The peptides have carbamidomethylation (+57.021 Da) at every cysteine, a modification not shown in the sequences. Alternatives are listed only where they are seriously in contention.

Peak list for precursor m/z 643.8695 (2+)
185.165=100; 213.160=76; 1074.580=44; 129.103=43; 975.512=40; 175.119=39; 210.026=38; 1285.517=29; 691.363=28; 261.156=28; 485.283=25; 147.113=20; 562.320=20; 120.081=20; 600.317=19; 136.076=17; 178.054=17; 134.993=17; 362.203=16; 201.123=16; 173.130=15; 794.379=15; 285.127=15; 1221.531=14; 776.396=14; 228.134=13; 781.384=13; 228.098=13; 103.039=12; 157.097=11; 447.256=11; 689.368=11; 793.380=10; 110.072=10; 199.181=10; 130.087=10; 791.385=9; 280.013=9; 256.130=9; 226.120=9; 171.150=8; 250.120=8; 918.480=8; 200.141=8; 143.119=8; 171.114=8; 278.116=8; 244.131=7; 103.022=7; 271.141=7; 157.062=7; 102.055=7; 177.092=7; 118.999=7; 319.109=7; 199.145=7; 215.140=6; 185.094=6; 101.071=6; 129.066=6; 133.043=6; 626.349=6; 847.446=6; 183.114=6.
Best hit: IVVGNIESITNK
Confidence: firm, 99%
Formula: C56H99N15O19
Monoisotopic mass: 1285.7242 Da
Precursor mass error: +0.2 ppm
Backbone bonds with an ion: 7 of 11
Protein match: Geranylgeranyl transferase type-2 subunit alpha (BET4, Q00618)
Protein positions: 150-161
Species: Saccharomyces cerevisiae
Precursor neutral mass: 1285.724 Da
Residues the ladder does not order: I1-V2, G4-I6, S8-I9
Peak identities: {"y1 +K": 147.113, "y2 +N": 261.156, "y3 +T": 362.203, "y5 +SI": 562.320, "y6 +E": 691.363, "y9 +GNI": 975.512, "y10 +V": 1074.580, "b2 +IV": 213.160, "y1-18": 129.103, "y1-17": 130.087, "y2-17": 244.131, "a2": 185.165, "int(VGN)": 271.141, "immonium E": 102.055}

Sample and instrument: Species in the dataset: Chlamydomonas reinhardtii and Saccharomyces cerevisiae. The sample: material: cell lysate; medium: full medium with 2% glucose; extract: GFP-Trap co-immunoprecipitation, on-bead tryptic digest. Digestion enzyme: trypsin. For these measurements the instrument was Q Exactive HF. Charge deconvolution was applied to those fragments whose charge was readable.